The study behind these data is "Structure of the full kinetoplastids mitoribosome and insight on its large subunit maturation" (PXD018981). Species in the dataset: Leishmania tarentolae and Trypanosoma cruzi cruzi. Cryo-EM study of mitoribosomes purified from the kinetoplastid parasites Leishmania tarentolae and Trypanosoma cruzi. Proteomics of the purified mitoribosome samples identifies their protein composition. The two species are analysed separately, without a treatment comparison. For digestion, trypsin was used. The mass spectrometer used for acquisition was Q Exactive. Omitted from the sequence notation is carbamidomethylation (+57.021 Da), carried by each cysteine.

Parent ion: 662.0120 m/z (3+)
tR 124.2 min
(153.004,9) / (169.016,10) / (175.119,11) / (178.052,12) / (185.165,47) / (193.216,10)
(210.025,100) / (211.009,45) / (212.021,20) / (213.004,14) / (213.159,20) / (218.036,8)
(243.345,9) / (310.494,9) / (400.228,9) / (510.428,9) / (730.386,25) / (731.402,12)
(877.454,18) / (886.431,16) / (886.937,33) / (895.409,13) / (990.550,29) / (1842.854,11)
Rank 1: LVSAEEEHVLFPVVMER, good
Molecular formula: C89H142N22O27S; Calculated mass: 1983.0135 Da; Explained intensity: 37%; Cleavages seen: 5 of 16; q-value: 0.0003; Neutral mass: 1983.014 Da; Order taken from the database: L1-V2, S3-H8, V9-L10, P12-E16
Ions assigned:
m/z 175.119: y1
m/z 185.165: a2
m/z 213.159: b2
m/z 730.386: y6
m/z 877.454: y7
m/z 886.431: y15^2
m/z 886.937: y15^2 iso1
m/z 895.409: b8